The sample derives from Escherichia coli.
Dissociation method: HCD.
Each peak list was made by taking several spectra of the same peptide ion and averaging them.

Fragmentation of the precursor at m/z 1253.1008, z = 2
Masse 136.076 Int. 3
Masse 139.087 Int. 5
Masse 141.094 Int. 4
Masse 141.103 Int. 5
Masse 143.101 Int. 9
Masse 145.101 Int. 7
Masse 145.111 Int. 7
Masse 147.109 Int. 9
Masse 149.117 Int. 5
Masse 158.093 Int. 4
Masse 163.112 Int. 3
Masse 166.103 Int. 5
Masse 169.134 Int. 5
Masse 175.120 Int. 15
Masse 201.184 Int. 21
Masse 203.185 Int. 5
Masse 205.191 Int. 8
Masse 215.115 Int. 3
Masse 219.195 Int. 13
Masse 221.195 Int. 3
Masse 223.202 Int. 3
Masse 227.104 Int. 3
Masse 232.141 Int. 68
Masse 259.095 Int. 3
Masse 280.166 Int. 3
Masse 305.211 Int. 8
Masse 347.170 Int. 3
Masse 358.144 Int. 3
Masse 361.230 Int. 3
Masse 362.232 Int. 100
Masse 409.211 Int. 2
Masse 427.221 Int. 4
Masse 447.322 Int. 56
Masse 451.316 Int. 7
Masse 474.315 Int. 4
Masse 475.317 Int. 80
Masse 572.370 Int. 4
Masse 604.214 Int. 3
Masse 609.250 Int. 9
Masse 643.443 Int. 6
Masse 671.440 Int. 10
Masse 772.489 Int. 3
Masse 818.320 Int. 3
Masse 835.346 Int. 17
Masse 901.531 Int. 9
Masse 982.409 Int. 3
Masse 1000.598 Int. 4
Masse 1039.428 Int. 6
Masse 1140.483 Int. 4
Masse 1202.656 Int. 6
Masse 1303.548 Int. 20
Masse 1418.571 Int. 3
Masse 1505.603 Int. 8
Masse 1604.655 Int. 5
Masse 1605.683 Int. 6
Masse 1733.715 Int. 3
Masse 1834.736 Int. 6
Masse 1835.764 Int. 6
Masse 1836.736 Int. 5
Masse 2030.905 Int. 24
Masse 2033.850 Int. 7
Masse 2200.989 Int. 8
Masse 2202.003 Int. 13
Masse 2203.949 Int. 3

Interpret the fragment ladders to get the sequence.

The precursor ion at m/z 1253.1008 carries charge 2+, so its neutral mass is 2504.187 Da.

y-ion ladder, read starting at the C-terminus, from H2O plus a proton (19.018):
y1 175.120: +156.102 = R
y2 232.141: +57.021 = G
y3 347.170: +115.029 = D
y5 609.250: +262.080 = possibly D + F, or D + M(+15.99), or M + M (order not shown)
y7 835.346: +226.096 = possibly E + P (order not shown)
y8 982.409: +147.063 = F
y9 1039.428: +57.019 = G
y10 1140.483: +101.055 = T
y11 1303.548: +163.065 = Y
y12 1418.571: +115.023 = D
y13 1505.603: +87.032 = S
y14 1604.655: +99.052 = V
y15 1733.715: +129.060 = E
Remainder from the last y ion to MH+: 771.48 = a gap of unknown composition

Reading from the N-terminal end, the b series starts at a proton (1.007):
b1 362.232: +361.225 = G with the terminal +304.21
b2 475.317: +113.085 = L/I
b3 572.370: +97.053 = P
b4 671.440: +99.070 = V
b5 772.489: +101.049 = T
b6 901.531: +129.042 = E
b7 1000.598: +99.067 = V
b9 1202.656: +202.058 = possibly A + M, or C + V, or D + S (order not shown)

Sequence with mass gaps: [iTRAQ8plex]-GLPVTEVSDYTGF<gap 226.096><gap 262.080>DGR. Any L could be I.

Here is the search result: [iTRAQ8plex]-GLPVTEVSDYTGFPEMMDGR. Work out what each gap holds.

Gap 226.096 -> PE (226.095)
Gap 262.080 -> MM (262.081)
The peptide's calculated mass is 2504.187 Da.

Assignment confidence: 0.99
Peak identities:
y1 175.12
y2 232.14
y3 347.17
y5 609.25
y7 835.35
y8 982.41
y9 1039.43
y10 1140.48
y11 1303.55
y12 1418.57
y13 1505.60
y14 1604.66
y15 1733.72
y16 1834.74
y18 2030.91
b1 362.23
b2 475.32
b3 572.37
b4 671.44
b5 772.49
b6 901.53
b7 1000.60
b9 1202.66
y1-NH3 158.09
y2-NH3 215.12
y7-NH3 818.32
a2 447.32
a4 643.44
int(PE) 227.10
int(PEM) 358.14
int(PVTE) 427.22
int(PEMMD) 604.21
immonium Y 136.08
cleaved tag 305.21
y14 M+1 1605.68
y16 M+1 1835.76